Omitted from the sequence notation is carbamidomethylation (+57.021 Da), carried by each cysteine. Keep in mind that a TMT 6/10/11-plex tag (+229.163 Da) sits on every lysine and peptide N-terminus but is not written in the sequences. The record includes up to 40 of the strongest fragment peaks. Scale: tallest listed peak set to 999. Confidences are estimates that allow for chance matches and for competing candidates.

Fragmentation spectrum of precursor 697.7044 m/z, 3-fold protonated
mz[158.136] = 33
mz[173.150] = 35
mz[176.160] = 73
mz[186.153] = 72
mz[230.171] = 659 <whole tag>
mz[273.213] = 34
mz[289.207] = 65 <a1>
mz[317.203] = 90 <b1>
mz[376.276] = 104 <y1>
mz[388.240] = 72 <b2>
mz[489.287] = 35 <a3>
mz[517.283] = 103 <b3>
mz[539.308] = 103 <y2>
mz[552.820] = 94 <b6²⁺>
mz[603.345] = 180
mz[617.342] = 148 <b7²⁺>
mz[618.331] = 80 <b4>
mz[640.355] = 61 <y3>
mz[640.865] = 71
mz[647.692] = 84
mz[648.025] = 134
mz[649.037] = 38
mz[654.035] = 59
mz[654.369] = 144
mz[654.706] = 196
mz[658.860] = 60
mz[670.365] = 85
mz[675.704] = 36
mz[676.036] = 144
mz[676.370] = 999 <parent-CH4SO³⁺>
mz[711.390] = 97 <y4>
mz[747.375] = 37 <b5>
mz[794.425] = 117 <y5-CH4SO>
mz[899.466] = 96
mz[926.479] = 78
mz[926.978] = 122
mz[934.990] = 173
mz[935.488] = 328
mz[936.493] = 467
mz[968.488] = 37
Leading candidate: SAETEKEM(+15.99)ATM(+31.99)K
How sure: probable, 90%
PTMs: oxidation on M8 and dioxidation on M11 | Calculated mass: 2090.0844 Da | Mass error: +3.3 ppm | Backbone bonds with an ion: 11 of 11 | Precursor neutral mass: 2090.091 Da

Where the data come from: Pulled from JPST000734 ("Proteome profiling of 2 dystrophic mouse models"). The biological source of the sample is Mus musculus. Peptides were produced with trypsin as the protease. Instrument: Q Exactive; fragmentation: HCD.